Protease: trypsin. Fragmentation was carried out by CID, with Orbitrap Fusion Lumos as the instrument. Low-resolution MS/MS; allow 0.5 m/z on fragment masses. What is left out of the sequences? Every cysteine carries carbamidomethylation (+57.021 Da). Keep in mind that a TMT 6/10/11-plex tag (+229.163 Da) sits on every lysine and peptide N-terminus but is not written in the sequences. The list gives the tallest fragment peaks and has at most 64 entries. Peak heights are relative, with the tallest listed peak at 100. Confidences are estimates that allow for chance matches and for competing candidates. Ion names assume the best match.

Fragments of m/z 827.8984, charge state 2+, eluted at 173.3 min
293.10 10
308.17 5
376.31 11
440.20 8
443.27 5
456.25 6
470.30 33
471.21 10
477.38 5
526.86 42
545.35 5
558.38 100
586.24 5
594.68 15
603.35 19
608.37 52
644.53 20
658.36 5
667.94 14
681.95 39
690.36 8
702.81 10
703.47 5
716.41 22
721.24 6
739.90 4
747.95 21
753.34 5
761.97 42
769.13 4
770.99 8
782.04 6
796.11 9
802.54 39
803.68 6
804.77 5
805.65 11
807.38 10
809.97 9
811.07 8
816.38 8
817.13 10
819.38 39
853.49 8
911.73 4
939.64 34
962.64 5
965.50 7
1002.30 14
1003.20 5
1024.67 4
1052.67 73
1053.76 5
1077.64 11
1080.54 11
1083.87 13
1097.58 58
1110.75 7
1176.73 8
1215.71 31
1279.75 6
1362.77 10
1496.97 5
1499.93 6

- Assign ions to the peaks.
  293.10  y2 +CN
440.20  y3 +F
603.35  y4 +Y
716.41  y5 +I
853.49  y6 +H
1097.58  y8 +PF
443.27  b2 +NV
558.38  b3 +D
802.54  b5 +PF
939.64  b6 +H
470.30  b6^2
1052.67  b7 +I
526.86  b7^2
1215.71  b8 +Y
608.37  b8^2
1362.77  b9 +F
681.95  b9^2
761.97  b10^2 +C
586.24  y4-NH3
1080.54  y8-NH3
1024.67  a7
819.38  precursor-H2O^2
803.68  b5 iso1
1053.76  b7 iso1

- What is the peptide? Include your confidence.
  NVDPFHIYFCN
Posterior probability: 0.99

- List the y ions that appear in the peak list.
  y2, y3, y4, y5, y6 and y8.

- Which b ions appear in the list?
  b2, b3, b5, b6, b7, b8, b9 and b10.

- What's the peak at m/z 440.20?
  The peak at m/z 440.20 is y3: the last 3 residues (FCN), charge 1+.